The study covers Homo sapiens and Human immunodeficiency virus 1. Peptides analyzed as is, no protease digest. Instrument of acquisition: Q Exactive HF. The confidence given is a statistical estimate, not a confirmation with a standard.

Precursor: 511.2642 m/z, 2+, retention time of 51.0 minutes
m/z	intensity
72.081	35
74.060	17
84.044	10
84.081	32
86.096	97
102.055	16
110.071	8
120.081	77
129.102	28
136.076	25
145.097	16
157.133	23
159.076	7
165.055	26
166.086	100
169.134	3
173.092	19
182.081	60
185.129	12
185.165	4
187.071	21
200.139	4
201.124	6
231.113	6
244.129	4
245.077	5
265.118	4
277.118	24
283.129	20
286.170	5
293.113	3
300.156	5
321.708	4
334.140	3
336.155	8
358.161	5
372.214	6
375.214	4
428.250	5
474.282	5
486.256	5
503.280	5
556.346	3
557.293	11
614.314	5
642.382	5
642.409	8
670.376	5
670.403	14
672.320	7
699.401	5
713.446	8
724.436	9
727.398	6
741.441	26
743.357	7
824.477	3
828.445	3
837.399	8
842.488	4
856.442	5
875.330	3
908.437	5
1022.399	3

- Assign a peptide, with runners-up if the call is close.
  IAKDEIGEF (0.99)

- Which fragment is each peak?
  166.086 [y1]; 86.096 [immonium L/I]; 120.081 [immonium F]; 84.081 [immonium K-NH3]; 277.118 [y2-H2O]; 157.133 [a2]; 187.071 [internal-GE]; 102.055 [immonium E]; 185.129 [b2]; 557.293 [b5]; 84.044 [immonium E-H2O]; 837.399 [y7]; 159.076 [internal-GE-CO]; 727.398 [b7]; 245.077 [internal-DE]; 642.382 [a6]; 908.437 [y8]; 486.256 [internal-KDEI]; 856.442 [b8]; 670.376 [b6]; 358.161 [internal-DEI]; 428.250 [b4]; 300.156 [internal-EIG]; 699.401 [a7]; 200.139 [internal-AK]; 244.129 [internal-KD]; 828.445 [a8]; 334.140 [y3-H2O]

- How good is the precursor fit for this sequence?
  We calculate m/z 511.2637, so the error is +1.0 ppm.

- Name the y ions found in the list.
  y1, y7 and y8.